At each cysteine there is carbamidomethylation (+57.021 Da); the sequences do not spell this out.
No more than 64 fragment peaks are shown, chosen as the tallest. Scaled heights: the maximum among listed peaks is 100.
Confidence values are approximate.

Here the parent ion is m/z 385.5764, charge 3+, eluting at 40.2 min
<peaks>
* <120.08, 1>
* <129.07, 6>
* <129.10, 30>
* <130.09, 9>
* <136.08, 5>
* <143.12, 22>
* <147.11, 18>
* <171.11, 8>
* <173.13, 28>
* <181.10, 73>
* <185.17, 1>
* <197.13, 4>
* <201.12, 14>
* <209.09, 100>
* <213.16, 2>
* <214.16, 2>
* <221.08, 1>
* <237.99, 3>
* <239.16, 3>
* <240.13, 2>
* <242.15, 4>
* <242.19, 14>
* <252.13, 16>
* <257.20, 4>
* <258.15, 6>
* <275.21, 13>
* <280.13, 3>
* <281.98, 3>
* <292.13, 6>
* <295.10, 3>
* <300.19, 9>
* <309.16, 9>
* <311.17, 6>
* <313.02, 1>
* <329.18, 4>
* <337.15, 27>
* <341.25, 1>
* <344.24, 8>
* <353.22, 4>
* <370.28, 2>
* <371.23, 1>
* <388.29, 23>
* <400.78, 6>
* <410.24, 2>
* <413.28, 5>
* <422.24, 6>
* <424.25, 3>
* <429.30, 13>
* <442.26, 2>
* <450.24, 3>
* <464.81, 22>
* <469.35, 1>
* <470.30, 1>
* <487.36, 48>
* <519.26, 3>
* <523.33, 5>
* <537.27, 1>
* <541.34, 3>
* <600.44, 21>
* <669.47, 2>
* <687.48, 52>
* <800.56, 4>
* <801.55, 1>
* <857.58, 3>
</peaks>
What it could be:
1. EPAGLSLVLKK (prob. 99%)
Elemental formula: C53H95N13O15 | Monoisotopic mass: 1153.7071 Da | Explained intensity: 77% | Protein match: Connector enhancer of kinase suppressor of ras 1 (CNKSR1, Q969H4) | Position in protein: 273-283 | Order not shown by the fragments: E1-P2
Explained peaks:
mz,ion
209.09,b2-18
687.48,y6
487.36,y4
129.10,y1-18
173.13,int(LS-28)
337.15,b4-18
388.29,y3
143.12,int(GL-28)
464.81,y9^2
600.44,y5
147.11,y1
242.19,int(LK)
201.12,int(LS)
429.30,y8^2
275.21,y2
300.19,int(SLV)
130.09,y1-17
344.24,y6^2
171.11,int(GL)
258.15,int(GLS)
400.78,y7^2
129.07,int(AG)
413.28,int(LSLV)
242.15,int(AGL)
800.56,y7
329.18,int(AGLS)
257.20,y2-18
450.24,b5-18
280.13,b3-18
857.58,y8
240.13,int(GLS-18)
669.47,y6-18
213.16,int(LV)
370.28,y3-18
537.27,b6-18
341.25,int(VLK)
371.23,int(GLSL)
469.35,y4-18
185.17,int(LV-28)

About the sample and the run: The analysed material came from Homo sapiens. enzyme=trypsin. Which fragmentation method? HCD.